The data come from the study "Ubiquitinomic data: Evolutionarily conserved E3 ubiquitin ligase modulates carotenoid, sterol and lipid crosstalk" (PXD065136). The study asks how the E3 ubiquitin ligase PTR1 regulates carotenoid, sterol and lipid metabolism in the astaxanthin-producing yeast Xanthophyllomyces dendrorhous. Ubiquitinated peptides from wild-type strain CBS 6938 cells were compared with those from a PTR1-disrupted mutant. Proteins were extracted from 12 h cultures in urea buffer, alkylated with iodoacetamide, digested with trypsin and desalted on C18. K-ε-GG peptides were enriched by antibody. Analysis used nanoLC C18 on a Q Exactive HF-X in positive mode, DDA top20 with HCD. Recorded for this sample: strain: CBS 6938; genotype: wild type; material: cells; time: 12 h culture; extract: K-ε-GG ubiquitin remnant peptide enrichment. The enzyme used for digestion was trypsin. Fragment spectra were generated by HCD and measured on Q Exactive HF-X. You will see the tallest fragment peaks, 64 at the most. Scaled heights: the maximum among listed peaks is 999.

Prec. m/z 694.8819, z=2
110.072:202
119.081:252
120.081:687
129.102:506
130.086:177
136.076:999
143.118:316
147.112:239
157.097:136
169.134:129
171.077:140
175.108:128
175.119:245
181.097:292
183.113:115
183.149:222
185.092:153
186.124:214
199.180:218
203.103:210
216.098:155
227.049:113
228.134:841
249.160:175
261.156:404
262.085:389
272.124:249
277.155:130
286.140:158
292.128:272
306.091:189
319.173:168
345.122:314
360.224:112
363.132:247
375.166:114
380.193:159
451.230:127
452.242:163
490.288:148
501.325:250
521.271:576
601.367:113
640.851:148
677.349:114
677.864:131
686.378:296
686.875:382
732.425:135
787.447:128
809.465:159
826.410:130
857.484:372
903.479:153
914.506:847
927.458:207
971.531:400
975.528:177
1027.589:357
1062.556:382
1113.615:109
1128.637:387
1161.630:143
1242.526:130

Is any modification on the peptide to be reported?
Yes, specifically a diglycine remnant of ubiquitin on K7.

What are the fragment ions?
  147.112 y1
  490.288 y4
  732.425 y5
  975.528 y7
  1062.556 y8
  1161.630 y9
  228.134 b2
  1113.615 b9
  129.102 y1-H2O
  130.086 y1-NH3
  686.378 precursor-NH3^2
  686.875 precursor-NH3^2 iso1

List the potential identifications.
1. LNVSGWK(+114.04)TLEK (0.99)
Probable co-eluting peptide: TC(+57.02)TIGPNTLIGSR, 2+, precursor 695.36. Ions: y1 175.119, b2 262.085, y3 319.173, b3 363.132, y8 857.484, y9 914.506, y10 1027.589, y11 1128.637